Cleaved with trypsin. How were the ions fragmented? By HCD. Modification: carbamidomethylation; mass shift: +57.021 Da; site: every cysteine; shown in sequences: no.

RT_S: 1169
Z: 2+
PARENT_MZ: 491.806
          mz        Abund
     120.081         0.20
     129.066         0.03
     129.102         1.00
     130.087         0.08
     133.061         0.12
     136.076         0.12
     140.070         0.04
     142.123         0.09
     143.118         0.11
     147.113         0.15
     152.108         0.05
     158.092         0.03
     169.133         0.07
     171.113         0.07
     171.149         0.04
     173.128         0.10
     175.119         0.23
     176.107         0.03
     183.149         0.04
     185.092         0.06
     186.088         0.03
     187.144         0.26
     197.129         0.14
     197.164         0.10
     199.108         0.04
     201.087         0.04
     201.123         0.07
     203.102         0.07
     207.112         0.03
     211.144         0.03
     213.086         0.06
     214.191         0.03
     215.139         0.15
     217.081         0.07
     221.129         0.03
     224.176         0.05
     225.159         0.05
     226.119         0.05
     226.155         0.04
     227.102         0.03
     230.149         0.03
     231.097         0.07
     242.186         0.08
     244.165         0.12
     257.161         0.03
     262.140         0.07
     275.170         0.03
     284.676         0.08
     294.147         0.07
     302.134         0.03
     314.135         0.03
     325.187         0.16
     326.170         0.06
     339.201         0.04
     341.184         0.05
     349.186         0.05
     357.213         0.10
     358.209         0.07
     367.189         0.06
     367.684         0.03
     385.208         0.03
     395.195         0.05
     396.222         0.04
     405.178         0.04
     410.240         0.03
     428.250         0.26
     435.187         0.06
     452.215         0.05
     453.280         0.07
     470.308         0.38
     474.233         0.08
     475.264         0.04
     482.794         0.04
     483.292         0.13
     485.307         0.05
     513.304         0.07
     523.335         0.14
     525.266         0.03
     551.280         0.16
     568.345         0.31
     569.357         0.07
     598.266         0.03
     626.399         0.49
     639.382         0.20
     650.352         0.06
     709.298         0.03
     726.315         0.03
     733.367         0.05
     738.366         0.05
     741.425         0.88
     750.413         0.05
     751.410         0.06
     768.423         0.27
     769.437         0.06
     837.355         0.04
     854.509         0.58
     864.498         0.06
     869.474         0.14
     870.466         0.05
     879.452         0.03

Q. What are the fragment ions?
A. 175.119 y1, 470.308 y4, 626.399 y6, 741.425 y7, 854.509 y8, 242.186 b2, 357.213 b3, 513.304 b5, 158.092 y1-NH3, 257.161 y2-NH3, 453.280 y4-NH3, 224.176 b2-H2O, 225.159 b2-NH3, 339.201 b3-H2O, 396.222 b4-H2O, 199.108 b4-NH3(2+), 214.191 a2, 485.307 a5, 483.292 precursor-NH3(2+), 385.208 internal-LDGV

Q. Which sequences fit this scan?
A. KLDGVPVVR - 99%

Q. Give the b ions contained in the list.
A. b2, b3 and b5.

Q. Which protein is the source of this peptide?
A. Dynein axonemal light chain 1 (Dnal1, A0A2B4SLV5), residues 175 to 183.

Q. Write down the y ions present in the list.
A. y1, y4, y6, y7 and y8.